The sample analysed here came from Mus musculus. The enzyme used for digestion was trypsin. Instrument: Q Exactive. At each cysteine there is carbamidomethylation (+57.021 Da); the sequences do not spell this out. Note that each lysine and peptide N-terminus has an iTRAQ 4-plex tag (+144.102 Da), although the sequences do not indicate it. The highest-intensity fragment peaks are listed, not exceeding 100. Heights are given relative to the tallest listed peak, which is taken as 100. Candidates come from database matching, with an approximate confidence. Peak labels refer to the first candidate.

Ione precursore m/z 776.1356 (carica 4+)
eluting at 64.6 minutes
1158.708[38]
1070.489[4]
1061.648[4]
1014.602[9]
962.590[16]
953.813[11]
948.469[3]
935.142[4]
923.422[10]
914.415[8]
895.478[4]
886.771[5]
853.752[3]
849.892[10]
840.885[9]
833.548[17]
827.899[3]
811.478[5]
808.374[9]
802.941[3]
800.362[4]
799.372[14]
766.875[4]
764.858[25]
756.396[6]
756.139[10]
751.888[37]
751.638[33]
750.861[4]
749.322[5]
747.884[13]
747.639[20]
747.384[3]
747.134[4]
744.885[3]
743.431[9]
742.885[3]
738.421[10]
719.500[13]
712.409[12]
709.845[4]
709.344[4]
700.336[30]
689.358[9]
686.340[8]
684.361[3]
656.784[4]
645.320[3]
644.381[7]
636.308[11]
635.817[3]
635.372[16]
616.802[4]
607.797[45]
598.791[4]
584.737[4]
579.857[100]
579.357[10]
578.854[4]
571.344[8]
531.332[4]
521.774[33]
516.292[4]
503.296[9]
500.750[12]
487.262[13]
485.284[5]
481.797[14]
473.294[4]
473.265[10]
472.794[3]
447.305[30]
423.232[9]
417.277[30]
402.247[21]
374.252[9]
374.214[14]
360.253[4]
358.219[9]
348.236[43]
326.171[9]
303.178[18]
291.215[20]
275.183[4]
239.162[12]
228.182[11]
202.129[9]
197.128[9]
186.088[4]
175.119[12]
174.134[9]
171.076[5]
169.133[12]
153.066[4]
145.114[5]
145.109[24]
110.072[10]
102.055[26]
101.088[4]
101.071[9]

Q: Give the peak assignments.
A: y1 +K (291.215) | y2 +G (348.236) | y3 +V (447.305) | y4 +K (719.500) | y4²⁺ (360.253) | y5 +N (833.548) | y5²⁺ (417.277) | y6 +E (962.590) | y6²⁺ (481.797) | y7 +V (1061.648) | y7²⁺ (531.332) | y8 +P (1158.708) | y8²⁺ (579.857) | y9²⁺ +E (644.381) | y11²⁺ +ST (738.421) | y12²⁺ +E (802.941) | y14²⁺ +GQ (895.478) | b1 +G (202.129) | b2 +T (303.178) | b3 +V (402.247) | b4 +T (503.296) | b6 +GE (689.358) | b7²⁺ +R (423.232) | b8²⁺ +Q (487.262) | b11²⁺ +S[+79.9663]GD (656.784) | b13²⁺ +GQ (749.322) | y6-H2O²⁺ (472.794) | y8-NH3²⁺ (571.344) | y9-H2O²⁺ (635.372) | b4-H2O (485.284) | b9-H3PO4²⁺ (521.774) | b11-H3PO4²⁺ (607.797) | b12-H3PO4²⁺ (636.308) | b13-H3PO4²⁺ (700.336) | b14-H3PO4²⁺ (764.858) | b15-H3PO4²⁺ (808.374) | b17-H3PO4²⁺ (923.422) | a1 (174.134) | a2 (275.183) | a3 (374.252) | p-H3PO4⁴⁺ (751.638) | internal PV-CO (169.133) | internal GQ (186.088) | internal PV (197.128) | internal EPV (326.171) | internal ENK (516.292) | internal PVENK (712.409) | internal PVENKV (811.478) | immonium Q (101.071) | immonium E (102.055) | intact tag (145.109) | p-H3PO4⁴⁺ M+1 (751.888)

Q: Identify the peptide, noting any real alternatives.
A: GTVTGERQS[+79.9663]GDGQESTEPVENKVGK
ID confidence: almost certain

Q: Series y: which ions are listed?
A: y1, y2, y3, y4, y5, y6, y7, y8, y9, y11, y12 and y14.

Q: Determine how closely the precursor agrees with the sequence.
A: Error +3.0 ppm vs. calculated m/z 776.1333.